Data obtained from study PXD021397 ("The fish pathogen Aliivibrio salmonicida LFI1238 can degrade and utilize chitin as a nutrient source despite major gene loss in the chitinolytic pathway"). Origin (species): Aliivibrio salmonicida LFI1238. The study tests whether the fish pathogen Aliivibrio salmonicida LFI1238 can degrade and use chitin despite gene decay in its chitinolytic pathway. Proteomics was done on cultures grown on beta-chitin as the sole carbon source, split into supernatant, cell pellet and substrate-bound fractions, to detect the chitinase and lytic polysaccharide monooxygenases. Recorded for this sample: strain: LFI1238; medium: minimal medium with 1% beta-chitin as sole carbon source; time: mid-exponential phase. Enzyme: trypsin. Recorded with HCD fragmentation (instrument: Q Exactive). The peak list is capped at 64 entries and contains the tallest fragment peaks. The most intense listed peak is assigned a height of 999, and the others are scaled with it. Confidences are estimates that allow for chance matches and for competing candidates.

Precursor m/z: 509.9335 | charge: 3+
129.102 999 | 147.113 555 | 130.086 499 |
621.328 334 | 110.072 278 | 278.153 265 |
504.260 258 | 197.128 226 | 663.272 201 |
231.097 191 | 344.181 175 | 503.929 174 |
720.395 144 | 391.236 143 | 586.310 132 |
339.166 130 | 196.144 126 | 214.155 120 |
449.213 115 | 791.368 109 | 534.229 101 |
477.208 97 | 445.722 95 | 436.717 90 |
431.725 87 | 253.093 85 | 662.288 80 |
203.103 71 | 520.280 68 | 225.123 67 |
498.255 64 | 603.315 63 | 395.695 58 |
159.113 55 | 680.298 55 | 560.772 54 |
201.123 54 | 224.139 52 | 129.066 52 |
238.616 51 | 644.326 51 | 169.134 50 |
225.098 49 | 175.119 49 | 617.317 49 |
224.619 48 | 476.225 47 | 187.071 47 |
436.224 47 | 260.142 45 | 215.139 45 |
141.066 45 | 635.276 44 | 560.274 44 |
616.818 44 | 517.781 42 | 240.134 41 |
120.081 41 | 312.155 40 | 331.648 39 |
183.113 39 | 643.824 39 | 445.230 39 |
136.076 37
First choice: QLDHGEKVTELMK
Confidence: secure
Also possible: none found
PTMs: none
Elemental formula: C65H110N18O22S
Mass error: +1.6 ppm
Explained intensity: 83%
Bonds covered: 10 of 12
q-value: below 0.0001
Source protein: ATP synthase subunit alpha (atpA, B6EHT9)
Residues: 420-432
Species: Aliivibrio salmonicida
Observed mass: 1526.779 Da
Explained peaks: 147.113 is y(1); 278.153 is y(2); 391.236 is y(3); 520.280 is y(4); 621.328 is y(5); 720.395 is y(6); 517.781 is y(9)^2; 586.310 is y(10)^2; 643.824 is y(11)^2; 680.298 is b(6); 129.102 is y(1)-18; 130.086 is y(1)-17; 260.142 is y(2)-18; 603.315 is y(5)-18; 224.139 is b(2)-18; 225.123 is b(2)-17; 339.166 is b(3)-18; 476.225 is b(4)-18; 477.208 is b(4)-17; 238.616 is b(4)-18^2; 534.229 is b(5)-17; 662.288 is b(6)-18; 663.272 is b(6)-17; 331.648 is b(6)-18^2; 791.368 is b(7)-17; 395.695 is b(7)-18^2; 445.230 is b(8)-18^2; 445.722 is b(8)-17^2; 560.274 is b(10)-18^2; 560.772 is b(10)-17^2; 616.818 is b(11)-18^2; 214.155 is a(2); 503.929 is parent-18^3; 504.260 is parent-17^3; 183.113 is int VT-18; 187.071 is int GE; 201.123 is int VT; 203.103 is int TE-28; 225.098 is int DH-28; 231.097 is int TE; 253.093 is int DH; 344.181 is int TEL; 110.072 is immonium H; 617.317 is b(11)-18^2 M+1; 644.326 is y(11)^2 M+1